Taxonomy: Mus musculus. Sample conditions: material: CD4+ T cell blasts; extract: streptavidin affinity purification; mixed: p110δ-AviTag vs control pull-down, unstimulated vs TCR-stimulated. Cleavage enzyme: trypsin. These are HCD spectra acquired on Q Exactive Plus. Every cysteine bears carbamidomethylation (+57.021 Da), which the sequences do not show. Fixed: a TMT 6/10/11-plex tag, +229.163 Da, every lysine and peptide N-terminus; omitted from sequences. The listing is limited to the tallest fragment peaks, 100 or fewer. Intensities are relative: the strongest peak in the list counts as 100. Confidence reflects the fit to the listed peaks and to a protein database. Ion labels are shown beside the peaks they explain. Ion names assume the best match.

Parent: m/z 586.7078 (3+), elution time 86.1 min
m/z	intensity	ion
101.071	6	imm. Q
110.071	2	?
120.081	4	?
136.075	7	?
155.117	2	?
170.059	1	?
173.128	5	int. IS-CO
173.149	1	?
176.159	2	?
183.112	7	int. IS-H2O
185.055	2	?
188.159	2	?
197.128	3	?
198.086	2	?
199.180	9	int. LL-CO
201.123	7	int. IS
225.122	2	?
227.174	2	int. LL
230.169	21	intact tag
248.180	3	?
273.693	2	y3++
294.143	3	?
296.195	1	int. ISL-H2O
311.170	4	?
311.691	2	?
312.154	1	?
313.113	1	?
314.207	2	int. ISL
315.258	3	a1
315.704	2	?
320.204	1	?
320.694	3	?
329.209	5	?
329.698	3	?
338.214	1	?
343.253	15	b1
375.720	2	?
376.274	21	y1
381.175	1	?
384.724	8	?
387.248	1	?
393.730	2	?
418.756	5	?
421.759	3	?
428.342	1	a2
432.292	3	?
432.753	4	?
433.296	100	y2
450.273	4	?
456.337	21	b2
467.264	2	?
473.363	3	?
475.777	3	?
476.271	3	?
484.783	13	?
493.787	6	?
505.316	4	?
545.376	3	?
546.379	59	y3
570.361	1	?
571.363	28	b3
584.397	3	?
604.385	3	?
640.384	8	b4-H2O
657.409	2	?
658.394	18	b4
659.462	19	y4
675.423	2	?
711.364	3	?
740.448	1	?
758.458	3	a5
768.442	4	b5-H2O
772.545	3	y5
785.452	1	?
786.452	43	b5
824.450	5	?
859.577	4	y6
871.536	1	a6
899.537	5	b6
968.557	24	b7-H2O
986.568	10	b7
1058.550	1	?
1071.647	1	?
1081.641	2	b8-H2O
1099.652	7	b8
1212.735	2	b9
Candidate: LIN[Deamidated]SQISLLIGK
Probability: 99%
Alternatives: nothing close
Elemental formula: C75[13C]8H146N16[15N]2O22
Precursor mass error: -3.0 ppm
Explained intensity: 75%
Bonds covered: 11 of 11
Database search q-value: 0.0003
Protein: Phosphatidylinositol 4,5-bisphosphate 3-kinase catalytic subunit delta isoform (Pik3cd, O35904)
Protein positions: 112-123
Organism: Mus musculus